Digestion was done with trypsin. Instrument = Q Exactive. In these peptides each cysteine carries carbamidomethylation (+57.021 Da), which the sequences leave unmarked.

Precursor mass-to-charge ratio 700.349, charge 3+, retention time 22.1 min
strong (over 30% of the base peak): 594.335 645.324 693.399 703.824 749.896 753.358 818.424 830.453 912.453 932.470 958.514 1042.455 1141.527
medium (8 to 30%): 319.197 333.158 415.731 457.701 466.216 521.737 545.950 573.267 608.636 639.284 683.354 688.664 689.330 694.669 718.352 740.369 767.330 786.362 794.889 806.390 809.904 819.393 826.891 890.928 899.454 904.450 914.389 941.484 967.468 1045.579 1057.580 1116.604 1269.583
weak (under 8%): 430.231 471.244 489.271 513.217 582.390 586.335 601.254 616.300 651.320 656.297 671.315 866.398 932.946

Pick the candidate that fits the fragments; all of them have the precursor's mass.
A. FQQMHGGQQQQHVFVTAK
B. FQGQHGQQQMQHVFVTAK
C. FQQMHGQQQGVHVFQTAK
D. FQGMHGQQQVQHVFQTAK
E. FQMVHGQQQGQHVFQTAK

Option D: FQGMHGQQQVQHVFQTAK.

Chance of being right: 0.99
Fragment assignments: 319.197 [y3], 333.158 [b3], 415.731 [y7++], 430.231 [y4-NH3], 457.701 [b8++], 471.244 [y8-NH3++], 513.217 [b9-NH3++], 521.737 [b9++], 594.335 [y5], 601.254 [b5], 608.636 [y16+++], 693.399 [y6], 694.669 [precursor-NH3+++], 703.824 [b12++], 749.896 [y13++], 753.358 [b13++], 809.904 [y14-NH3++], 818.424 [y14++], 826.891 [b14++], 830.453 [y7], 890.928 [b15++], 912.453 [y16++], 914.389 [b8], 932.946 [b16-NH3++], 941.484 [y8-NH3], 958.514 [y8], 967.468 [y17-H2O++], 1042.455 [b9], 1057.580 [y9], 1141.527 [b10], 1269.583 [b11]